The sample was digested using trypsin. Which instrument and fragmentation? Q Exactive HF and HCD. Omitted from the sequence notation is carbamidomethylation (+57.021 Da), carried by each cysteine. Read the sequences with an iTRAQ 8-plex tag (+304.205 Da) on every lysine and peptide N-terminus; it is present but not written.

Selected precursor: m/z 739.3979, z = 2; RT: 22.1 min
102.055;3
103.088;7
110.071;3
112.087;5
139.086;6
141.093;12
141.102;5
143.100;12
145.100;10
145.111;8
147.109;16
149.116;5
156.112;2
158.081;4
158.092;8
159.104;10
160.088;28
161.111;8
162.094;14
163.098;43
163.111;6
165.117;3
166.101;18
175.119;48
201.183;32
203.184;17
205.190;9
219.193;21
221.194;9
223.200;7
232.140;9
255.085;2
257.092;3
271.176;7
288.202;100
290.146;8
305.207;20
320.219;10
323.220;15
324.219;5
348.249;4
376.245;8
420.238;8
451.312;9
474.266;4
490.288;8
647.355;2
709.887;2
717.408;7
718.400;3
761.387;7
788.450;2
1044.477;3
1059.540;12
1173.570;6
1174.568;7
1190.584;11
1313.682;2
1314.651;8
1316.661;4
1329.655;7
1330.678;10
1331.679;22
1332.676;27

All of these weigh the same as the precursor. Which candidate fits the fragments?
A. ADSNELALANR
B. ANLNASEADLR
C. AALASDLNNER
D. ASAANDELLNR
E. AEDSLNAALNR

Pick B, ANLNASEADLR. b and y ion matches: 2 for A, 9 for B, 2 for C, 2 for D and 2 for E.

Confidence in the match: almost certain, 99%
Peak assignments:
288.202: y2
175.119: y1
1190.584: b9
376.245: b1
158.092: y1-NH3
490.288: b2
717.408: b4
1174.568: b9-NH3 iso1
761.387: y7
271.176: y2-NH3
1173.570: b9-NH3
112.087: imm R-NH3
348.249: a1
474.266: y4
102.055: imm E
788.450: b5